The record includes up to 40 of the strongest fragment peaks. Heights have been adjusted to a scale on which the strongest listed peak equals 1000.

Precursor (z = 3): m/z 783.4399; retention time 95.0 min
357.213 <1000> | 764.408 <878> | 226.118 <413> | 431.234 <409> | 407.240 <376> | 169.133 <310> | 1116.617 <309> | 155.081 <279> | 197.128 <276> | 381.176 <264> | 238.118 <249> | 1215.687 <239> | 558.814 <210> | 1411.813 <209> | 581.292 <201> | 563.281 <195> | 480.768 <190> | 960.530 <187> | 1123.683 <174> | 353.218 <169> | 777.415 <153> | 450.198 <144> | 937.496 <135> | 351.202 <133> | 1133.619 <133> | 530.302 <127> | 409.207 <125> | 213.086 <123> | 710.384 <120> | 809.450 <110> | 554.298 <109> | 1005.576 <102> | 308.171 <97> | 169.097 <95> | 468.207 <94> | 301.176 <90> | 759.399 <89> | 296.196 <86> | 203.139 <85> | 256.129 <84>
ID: HGLVPPYPVVGVPVPDPASLPGAL
Assignment confidence: 99%
Molecular formula: C112H174N26O29 | Calculated mass: 2347.2940 Da | Precursor mass error: +1.6 ppm | Explained intensity: 86% | Precursor neutral mass: 2347.298 Da | Residues whose order the peaks leave open: H1-L3, P13-V14, P15-L20, P21-G22, A23-L24
Fragment annotation:
y2: 203.139
y4: 357.213
y10: 937.496
y12: 1133.619
b3: 308.171
b4: 407.240
b6 2+: 301.176
b7: 764.408
b8 2+: 431.234
b9: 960.530
b9 2+: 480.768
b10 2+: 530.302
b11: 1116.617
b11 2+: 558.814
b12: 1215.687
b14: 1411.813
PG internal: 155.081
PA internal: 169.097
VP-CO internal: 169.133
VP internal: 197.128
PD internal: 213.086
PGA internal: 226.118
PAS-H2O internal: 238.118
PAS internal: 256.129
PVV internal: 296.196
PVVG internal: 353.218
PDPA internal: 381.176
PVPD internal: 409.207
PDPAS internal: 468.207
PPYPV internal: 554.298
PDPASL internal: 581.292

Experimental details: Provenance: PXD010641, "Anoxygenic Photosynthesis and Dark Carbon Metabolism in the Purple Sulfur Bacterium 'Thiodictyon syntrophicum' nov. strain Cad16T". Source species: Candidatus Thiodictyon syntrophicum str. Cad16. Conditions of this sample: strain: Cad16T; genome: GCA_002813775.1; material: cells from in situ dialysis bag culture; medium: autotrophic Pfennig's medium II; setting: Lake Cadagno chemocline, in situ. The protease used was trypsin. Setup: Q Exactive, HCD.